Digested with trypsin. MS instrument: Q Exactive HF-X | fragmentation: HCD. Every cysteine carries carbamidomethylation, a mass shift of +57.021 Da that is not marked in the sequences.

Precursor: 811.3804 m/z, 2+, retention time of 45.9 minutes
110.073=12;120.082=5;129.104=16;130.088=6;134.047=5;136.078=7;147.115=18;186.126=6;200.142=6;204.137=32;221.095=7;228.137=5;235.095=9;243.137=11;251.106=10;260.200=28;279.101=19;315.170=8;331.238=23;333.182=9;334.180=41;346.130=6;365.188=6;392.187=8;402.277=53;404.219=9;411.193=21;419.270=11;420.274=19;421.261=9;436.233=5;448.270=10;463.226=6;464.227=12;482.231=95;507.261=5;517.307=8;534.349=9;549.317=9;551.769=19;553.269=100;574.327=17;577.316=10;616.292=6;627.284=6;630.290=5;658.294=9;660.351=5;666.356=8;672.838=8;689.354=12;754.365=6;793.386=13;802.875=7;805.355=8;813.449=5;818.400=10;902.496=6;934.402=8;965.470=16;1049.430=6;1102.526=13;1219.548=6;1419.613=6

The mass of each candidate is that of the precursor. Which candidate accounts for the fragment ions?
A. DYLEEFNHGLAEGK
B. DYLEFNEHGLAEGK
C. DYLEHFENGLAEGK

DYLEHFENGLAEGK, listed as C. How many b and y ions match? 8 for A, 8 for B and 11 for C.

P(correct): 0.90
Assignments: 204.137 (y2+), 279.101 (b2+), 147.115 (y1+), 574.327 (y6+), 129.104 (y1-H2O+), 110.073 (immonium H), 251.106 (a2+), 658.294 (b5+), 333.182 (y3+), 404.219 (y4+), 392.187 (b3+), 517.307 (y5+), 315.170 (y3-H2O+), 934.402 (b7+), 805.355 (b6+), 136.078 (immonium Y), 802.875 (parent-NH3++), 130.088 (y1-NH3+), 186.126 (y2-H2O+), 120.082 (immonium F)